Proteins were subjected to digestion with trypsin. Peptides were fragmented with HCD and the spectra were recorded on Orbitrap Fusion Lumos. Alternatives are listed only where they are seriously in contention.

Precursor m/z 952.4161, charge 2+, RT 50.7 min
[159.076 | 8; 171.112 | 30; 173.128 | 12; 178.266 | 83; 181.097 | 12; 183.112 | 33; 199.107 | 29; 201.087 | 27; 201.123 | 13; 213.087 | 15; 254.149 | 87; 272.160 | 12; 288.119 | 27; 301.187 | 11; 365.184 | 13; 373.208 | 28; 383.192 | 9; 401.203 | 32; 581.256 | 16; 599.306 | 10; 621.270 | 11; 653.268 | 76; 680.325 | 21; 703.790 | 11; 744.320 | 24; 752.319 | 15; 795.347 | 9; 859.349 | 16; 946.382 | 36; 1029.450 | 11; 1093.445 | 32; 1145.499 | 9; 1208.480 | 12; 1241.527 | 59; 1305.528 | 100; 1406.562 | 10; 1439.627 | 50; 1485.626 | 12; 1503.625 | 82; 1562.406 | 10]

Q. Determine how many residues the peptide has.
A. The peptide has 17 residues.

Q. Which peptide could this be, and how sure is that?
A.
1. LSAEPTPDFSDYSEM[Oxidation]AK (99%)

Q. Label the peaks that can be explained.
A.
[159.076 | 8 SA internal; 171.112 | 30 PT-CO internal; 173.128 | 12 a(2); 178.266 | 83 ?; 181.097 | 12 PT-H2O internal; 183.112 | 33 b(2)-H2O; 199.107 | 29 PT internal; 201.087 | 27 AE internal; 201.123 | 13 b(2); 213.087 | 15 PD internal; 254.149 | 87 b(3)-H2O; 272.160 | 12 b(3); 288.119 | 27 SAE internal; 301.187 | 11 y(3)-CH4SO; 365.184 | 13 y(3); 373.208 | 28 a(4); 383.192 | 9 b(4)-H2O; 401.203 | 32 b(4); 581.256 | 16 y(5); 599.306 | 10 b(6); 621.270 | 11 y(11)-CH4SO++; 653.268 | 76 y(11)++; 680.325 | 21 y(6)-CH4SO; 703.790 | 11 y(12)++; 744.320 | 24 y(6); 752.319 | 15 y(13)++; 795.347 | 9 y(7)-CH4SO; 859.349 | 16 y(7); 946.382 | 36 y(8); 1029.450 | 11 y(9)-CH4SO; 1093.445 | 32 y(9); 1145.499 | 9 ?; 1208.480 | 12 y(10); 1241.527 | 59 y(11)-CH4SO; 1305.528 | 100 y(11); 1406.562 | 10 y(12); 1439.627 | 50 y(13)-CH4SO; 1485.626 | 12 y(13)-H2O; 1503.625 | 82 y(13); 1562.406 | 10 ?]

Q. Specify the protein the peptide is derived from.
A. Reticulon (RTN4, A0A096N0R3, Papio anubis), residues 709 to 725.